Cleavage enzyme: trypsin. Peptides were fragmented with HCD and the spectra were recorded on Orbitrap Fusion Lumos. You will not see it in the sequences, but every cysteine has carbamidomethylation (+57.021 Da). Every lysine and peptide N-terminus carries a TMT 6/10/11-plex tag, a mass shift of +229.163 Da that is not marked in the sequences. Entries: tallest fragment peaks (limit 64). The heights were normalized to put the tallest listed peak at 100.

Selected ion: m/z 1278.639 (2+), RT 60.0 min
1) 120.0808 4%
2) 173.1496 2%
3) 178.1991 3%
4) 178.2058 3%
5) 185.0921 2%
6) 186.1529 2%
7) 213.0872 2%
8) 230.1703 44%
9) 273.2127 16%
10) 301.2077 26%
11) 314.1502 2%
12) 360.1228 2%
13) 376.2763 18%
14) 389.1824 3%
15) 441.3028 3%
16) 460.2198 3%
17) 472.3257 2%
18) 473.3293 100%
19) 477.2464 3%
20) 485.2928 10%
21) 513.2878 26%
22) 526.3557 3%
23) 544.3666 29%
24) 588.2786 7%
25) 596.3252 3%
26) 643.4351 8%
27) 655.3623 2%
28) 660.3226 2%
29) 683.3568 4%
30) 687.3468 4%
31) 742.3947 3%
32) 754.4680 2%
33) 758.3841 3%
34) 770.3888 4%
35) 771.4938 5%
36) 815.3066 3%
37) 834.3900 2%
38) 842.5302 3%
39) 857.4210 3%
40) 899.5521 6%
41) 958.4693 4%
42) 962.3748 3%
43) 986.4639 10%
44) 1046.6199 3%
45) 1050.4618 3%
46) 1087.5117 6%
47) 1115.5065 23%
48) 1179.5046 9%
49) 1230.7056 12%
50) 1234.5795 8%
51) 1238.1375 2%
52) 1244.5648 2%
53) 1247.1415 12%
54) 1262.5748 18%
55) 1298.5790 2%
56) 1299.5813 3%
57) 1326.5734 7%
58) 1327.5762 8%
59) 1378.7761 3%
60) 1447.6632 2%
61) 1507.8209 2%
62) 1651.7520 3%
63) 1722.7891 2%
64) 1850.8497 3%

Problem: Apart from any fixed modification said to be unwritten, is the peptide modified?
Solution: Yes, it is modified: oxidation on M4.

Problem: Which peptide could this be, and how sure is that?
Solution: APDM[Oxidation]SSSEEFPSFGAQVAPK - 0.99

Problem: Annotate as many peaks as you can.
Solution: y(1) +K 376.2763 | y(2) +P 473.3293 | y(3) +A 544.3666 | y(4) +V 643.4351 | y(5) +Q 771.4938 | y(6) +A 842.5302 | y(7) +G 899.5521 | y(8) +F 1046.6199 | y(10) +PS 1230.7056 | b(1) +A 301.2077 | b(3) +PD 513.2878 | b(4) +M[Oxidation] 660.3226 | b(6) +SS 834.3900 | b(8) +SE 1050.4618 | b(9) +E 1179.5046 | b(10) +F 1326.5734 | y(3)-H2O 526.3557 | y(5)-NH3 754.4680 | b(4)-CH4SO 596.3252 | b(5)-CH4SO 683.3568 | b(6)-CH4SO 770.3888 | b(7)-CH4SO 857.4210 | b(8)-CH4SO 986.4639 | b(9)-CH4SO 1115.5065 | b(10)-CH4SO 1262.5748 | a(1) 273.2127 | a(3) 485.2928 | a(10) 1298.5790 | internal PS 185.0921 | internal PD 213.0872 | internal PDM[Oxidation] 360.1228 | internal PSFG 389.1824 | internal PSFGA 460.2198 | internal PSFGAQ 588.2786 | imm. F 120.0808 | intact tag 230.1703 | a(10)+i 1299.5813 | b(10)+i 1327.5762

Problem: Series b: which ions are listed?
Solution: b1, b3, b4, b6, b8, b9 and b10.

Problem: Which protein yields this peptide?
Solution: Vigilin (Hdlbp, Q8VDJ3), residues 1241 to 1260.

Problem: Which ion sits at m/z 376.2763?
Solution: m/z 376.2763 is assigned as y(1), that is, the last residue (K), charge 1+.

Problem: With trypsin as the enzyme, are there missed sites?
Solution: None present.